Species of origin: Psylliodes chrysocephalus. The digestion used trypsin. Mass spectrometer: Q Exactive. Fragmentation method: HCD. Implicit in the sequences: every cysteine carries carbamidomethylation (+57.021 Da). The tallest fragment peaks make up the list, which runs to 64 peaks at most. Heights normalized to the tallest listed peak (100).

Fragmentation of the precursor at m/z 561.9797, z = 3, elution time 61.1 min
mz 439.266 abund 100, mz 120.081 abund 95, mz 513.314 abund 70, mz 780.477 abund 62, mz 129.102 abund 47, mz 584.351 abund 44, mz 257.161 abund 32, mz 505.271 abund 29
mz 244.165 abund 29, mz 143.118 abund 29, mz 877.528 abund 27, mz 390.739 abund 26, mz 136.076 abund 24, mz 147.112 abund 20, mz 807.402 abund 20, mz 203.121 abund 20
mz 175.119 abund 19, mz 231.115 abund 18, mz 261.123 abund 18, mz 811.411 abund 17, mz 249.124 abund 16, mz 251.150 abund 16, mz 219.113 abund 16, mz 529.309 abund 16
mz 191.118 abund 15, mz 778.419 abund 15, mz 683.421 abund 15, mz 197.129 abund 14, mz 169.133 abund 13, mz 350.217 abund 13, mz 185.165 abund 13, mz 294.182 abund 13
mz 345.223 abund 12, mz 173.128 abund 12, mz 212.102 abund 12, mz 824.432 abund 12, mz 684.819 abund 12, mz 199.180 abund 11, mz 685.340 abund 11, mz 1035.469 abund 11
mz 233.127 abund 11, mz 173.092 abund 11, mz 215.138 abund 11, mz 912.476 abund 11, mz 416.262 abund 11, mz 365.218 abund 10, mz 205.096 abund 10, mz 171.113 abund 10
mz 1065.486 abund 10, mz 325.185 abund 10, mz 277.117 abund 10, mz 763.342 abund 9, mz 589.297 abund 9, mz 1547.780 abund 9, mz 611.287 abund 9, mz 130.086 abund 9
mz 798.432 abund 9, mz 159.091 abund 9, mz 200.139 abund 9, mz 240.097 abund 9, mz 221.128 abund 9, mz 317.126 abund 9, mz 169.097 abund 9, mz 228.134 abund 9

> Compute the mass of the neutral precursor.
The m/z less the proton mass (1.00728), all multiplied by 3, is 1682.917 Da.

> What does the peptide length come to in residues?
The peptide is 17 residues long.

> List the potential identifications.
FASPYLGAPPVAPALGR
Conf.: confident, 99%

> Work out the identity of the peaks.
120.081 = immonium F | 136.076 = immonium Y | 143.118 = internal LG-CO | 169.097 = internal AP | 169.133 = internal PV-CO | 171.113 = internal LG | 175.119 = y1 | 191.118 = a2 | 197.129 = internal PV | 219.113 = b2 | 233.127 = internal PY-CO | 257.161 = y5 2+ | 261.123 = internal PY | 294.182 = internal PPV | 345.223 = y3 | 365.218 = internal APPV | 390.739 = y8 2+ | 416.262 = y4 | 439.266 = y9 2+ | 513.314 = y5 | 584.351 = y6 | 683.421 = y7 | 780.477 = y8 | 807.402 = b8 | 877.528 = y9

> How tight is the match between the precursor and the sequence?
From the calculated m/z, 561.9788, an error of +1.7 ppm follows.

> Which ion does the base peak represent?
m/z 439.266 is assigned as y9 2+, that is, the last 9 residues (PPVAPALGR), charge 2+.

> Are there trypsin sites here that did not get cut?
It has none.

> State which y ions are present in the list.
y1, y3, y4, y5, y6, y7, y8 and y9.